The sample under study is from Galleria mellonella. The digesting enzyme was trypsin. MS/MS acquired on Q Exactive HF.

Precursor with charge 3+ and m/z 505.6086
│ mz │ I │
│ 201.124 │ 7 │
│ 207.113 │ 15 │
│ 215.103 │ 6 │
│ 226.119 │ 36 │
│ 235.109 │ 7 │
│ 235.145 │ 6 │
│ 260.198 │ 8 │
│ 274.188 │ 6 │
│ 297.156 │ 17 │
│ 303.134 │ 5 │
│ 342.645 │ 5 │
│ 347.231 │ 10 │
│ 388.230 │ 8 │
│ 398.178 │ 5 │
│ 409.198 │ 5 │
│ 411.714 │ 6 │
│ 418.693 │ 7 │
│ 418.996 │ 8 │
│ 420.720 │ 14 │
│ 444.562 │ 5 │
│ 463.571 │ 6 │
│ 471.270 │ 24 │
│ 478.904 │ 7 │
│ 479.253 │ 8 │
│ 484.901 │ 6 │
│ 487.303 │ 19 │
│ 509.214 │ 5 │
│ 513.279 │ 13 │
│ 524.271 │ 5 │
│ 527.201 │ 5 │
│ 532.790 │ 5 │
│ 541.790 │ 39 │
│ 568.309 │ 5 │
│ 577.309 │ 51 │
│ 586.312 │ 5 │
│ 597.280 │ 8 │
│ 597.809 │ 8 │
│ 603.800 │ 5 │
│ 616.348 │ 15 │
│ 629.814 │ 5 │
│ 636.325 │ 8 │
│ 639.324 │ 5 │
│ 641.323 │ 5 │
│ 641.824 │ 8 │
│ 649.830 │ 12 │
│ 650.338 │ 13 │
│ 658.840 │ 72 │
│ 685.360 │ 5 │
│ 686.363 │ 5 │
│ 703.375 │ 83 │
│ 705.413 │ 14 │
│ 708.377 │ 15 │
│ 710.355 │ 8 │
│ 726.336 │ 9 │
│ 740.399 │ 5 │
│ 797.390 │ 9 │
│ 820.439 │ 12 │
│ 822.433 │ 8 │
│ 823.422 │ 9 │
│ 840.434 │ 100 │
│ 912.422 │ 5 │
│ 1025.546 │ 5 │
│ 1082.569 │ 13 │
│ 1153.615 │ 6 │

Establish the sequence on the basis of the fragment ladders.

At charge 3+, a precursor m/z of 505.6086 gives a neutral mass of 1513.804 Da.

y-ion series, C-terminus onward, starting at 19.018 (water plus a proton):
y2 274.188: +255.170 = a gap that may be R + V (this step gives no order)
y3 388.230: +114.042 = N
y4 487.303: +99.073 = V
y5 616.348: +129.045 = E
y6 703.375: +87.027 = S
y7 840.434: +137.059 = H
y8 1025.546: +185.112 = K(+57.02)
y9 1082.569: +57.023 = G
y10 1153.615: +71.046 = A
Mass difference, last y ion to MH+: 361.20 = an unassigned stretch

These singly charged ions give only part of the sequence: {361.20}AGK(+57.02)HSEVN{255.170}.

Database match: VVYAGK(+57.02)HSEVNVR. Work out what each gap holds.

- VVY: calculated 361.200, observed 361.20
- VR: calculated 255.170, observed 255.170
Whole peptide: calculated 1513.800 Da, measured 1513.804.

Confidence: highly likely, 90%
Labelled peaks: int(YA-CO) 207.11, int(YA) 235.11, y2 274.19, y3 388.23, y7-H2O 2+ 411.71, y7 2+ 420.72, y4 487.30, y8 2+ 513.28, y9-H2O 2+ 532.79, y9 2+ 541.79, y10-H2O 2+ 568.31, y10 2+ 577.31, y5 616.35, y11-H2O 2+ 649.83, y11 2+ 658.84, y6-H2O 685.36, y6 703.38, y12 2+ 708.38, y7 840.43, y8 1025.55, y9 1082.57, y10 1153.62